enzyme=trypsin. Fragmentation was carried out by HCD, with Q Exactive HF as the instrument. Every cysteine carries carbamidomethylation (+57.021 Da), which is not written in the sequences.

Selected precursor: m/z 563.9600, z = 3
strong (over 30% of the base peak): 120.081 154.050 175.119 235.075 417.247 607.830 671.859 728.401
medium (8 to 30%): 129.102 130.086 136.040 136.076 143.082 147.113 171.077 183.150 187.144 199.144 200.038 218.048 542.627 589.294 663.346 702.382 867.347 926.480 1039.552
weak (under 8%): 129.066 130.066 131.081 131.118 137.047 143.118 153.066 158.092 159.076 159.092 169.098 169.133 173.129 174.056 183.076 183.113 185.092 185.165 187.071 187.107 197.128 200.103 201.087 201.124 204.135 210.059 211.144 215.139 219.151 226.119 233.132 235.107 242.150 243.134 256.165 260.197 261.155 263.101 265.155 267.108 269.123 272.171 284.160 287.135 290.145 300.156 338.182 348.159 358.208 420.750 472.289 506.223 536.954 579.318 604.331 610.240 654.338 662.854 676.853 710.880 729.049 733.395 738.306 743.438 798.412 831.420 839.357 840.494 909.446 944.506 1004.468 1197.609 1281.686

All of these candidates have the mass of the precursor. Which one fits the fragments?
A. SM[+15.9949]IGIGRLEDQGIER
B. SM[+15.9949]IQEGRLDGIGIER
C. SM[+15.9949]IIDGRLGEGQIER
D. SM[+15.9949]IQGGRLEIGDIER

Answer: D (SM[+15.9949]IQGGRLEIGDIER). Matched b and y ions per candidate: 6 for A, 7 for B, 6 for C and 12 for D.

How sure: confident
Assignments: y1-NH3 at 158.092, b2-CH4SO at 171.077, y1 at 175.119, internal LE-CO at 215.139, b2 at 235.075, internal IQ at 242.150, internal LE at 243.134, b3-CH4SO at 284.160, y2-NH3 at 287.135, internal EIG at 300.156, b3 at 348.159, y3 at 417.247, prec-CH4SO+++ at 542.627, y10++ at 579.318, y5 at 589.294, y11++ at 607.830, y12-H2O++ at 662.854, y12-NH3++ at 663.346, y12++ at 671.859, y6 at 702.382, y13++ at 728.401, y7 at 831.420, y8 at 944.506